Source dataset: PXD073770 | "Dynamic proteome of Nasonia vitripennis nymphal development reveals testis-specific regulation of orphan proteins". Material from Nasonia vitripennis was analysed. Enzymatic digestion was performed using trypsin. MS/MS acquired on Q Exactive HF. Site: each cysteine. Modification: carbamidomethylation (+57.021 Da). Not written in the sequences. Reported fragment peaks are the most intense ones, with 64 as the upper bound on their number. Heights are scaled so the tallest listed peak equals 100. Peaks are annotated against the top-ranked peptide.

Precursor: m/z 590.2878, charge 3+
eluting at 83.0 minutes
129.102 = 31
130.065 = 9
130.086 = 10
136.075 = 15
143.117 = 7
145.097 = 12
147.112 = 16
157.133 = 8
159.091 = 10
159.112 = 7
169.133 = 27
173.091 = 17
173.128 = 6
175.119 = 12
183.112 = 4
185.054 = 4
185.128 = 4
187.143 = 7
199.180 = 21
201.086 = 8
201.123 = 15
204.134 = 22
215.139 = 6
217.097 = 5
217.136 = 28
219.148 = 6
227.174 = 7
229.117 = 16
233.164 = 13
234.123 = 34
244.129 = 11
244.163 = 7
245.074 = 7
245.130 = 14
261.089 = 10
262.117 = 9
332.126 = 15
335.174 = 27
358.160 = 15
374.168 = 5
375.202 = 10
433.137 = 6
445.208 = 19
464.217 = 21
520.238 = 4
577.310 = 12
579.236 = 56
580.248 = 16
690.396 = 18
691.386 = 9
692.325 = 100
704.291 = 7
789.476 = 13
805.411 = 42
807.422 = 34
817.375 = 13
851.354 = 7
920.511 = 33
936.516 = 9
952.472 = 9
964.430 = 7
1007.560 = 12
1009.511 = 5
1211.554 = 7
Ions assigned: y1-H2O at 129.102; y1-NH3 at 130.086; y1 at 147.112; int(AI-CO) at 157.133; int(AI) at 185.128; int(II-CO) at 199.180; int(EA) at 201.086; int(ID-CO) at 201.123; y2 at 204.134; a2 at 217.136; int(II) at 227.174; int(ID) at 229.117; int(DE) at 245.074; b2 at 245.130; int(ME) at 261.089; int(MEA) at 332.126; y3 at 335.174; int(IDE) at 358.160; b3 at 374.168; int(DEMG) at 433.137; b4 at 445.208; y4 at 464.217; y5 at 579.236; y6 at 692.325; y7 at 805.411; b8 at 817.375; y8 at 952.472; b9 at 964.430; y9 at 1009.511; y11 at 1211.554
Possible sequences:
- IMEAIDSGFIIDEMGK, probability 99%
Molecular formula: C77H125N17O26S2
Calculated mass: 1767.8423 Da
Precursor error: -0.4 ppm
Bonds covered: 13 of 15
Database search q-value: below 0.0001
Protein: Uncharacterized protein (A0A7M7TCF4)
Protein positions: 354-369
Protein's organism: Nasonia vitripennis
Order not shown by the fragments: I1-M2, D6-S7
Likely interfering peptide: TAAFVLAMLSR/2 at m/z 590.33, with b2 at 173.091; y1 at 175.119; b3 at 244.129; y5 at 577.310; y6 at 690.396; y9 at 1007.560